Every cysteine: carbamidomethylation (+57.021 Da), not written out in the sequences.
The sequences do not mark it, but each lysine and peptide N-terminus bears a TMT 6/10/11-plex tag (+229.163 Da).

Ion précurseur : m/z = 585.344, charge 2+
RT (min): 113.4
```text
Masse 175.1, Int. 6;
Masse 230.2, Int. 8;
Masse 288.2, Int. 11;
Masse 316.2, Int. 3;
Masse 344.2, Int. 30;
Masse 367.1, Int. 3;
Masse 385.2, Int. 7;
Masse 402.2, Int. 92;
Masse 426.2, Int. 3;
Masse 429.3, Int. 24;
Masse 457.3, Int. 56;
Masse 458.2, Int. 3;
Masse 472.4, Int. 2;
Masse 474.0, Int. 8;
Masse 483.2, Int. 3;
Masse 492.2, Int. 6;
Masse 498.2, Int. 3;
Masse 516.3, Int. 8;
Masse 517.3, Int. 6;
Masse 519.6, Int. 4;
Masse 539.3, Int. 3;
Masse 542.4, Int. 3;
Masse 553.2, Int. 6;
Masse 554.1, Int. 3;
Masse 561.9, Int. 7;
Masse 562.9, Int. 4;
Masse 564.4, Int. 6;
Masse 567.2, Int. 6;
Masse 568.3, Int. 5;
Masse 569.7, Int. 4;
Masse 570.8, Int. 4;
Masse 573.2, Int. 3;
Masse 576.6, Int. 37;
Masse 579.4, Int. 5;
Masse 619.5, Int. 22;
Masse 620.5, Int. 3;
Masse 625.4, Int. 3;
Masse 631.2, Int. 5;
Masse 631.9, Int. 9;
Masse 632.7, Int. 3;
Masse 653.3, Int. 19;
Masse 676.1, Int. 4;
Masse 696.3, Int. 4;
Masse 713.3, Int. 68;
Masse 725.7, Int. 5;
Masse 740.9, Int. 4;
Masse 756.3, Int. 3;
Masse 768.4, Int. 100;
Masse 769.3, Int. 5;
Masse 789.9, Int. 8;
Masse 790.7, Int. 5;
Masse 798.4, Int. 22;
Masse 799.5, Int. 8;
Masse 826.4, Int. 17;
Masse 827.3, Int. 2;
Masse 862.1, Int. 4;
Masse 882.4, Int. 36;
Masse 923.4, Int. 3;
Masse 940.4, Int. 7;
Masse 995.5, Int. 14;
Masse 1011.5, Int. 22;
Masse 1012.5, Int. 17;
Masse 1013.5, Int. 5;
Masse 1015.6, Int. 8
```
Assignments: 175.1 = y1; 288.2 = y2; 316.2 = a1; 344.2 = b1; 385.2 = y3-NH3; 402.2 = y3; 429.3 = a2; 457.3 = b2; 458.2 = b2 iso1; 576.6 = precursor-H2O++; 625.4 = a4; 653.3 = b4; 696.3 = y6-NH3; 713.3 = y6; 768.4 = b5; 769.3 = b5 iso1; 826.4 = y7; 827.3 = y7 iso1; 882.4 = b6; 995.5 = b7
Candidates:
- NIPVDNLR [very high]
Formula: C48[13C]4H89N14[15N]O15
Calculated mass: 1168.6767 Da
Explained intensity: 66%
Backbone bonds with an ion: 6 of 7
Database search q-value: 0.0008
Species: Rattus norvegicus
Peptide ends: one end was not made by the enzyme
Order taken from the database: P3-V4

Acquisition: Source species: Rattus norvegicus. Sample details: strain: Han Wistar (RjHan:WI); time: 12 weeks on diet; diet: CDAA and CSAA animals mixed in one TMT plex. Digestion protease: trypsin. Run on Orbitrap Fusion Lumos, fragmented with CID. Fragments were measured at unit resolution, so match them within 0.5 m/z.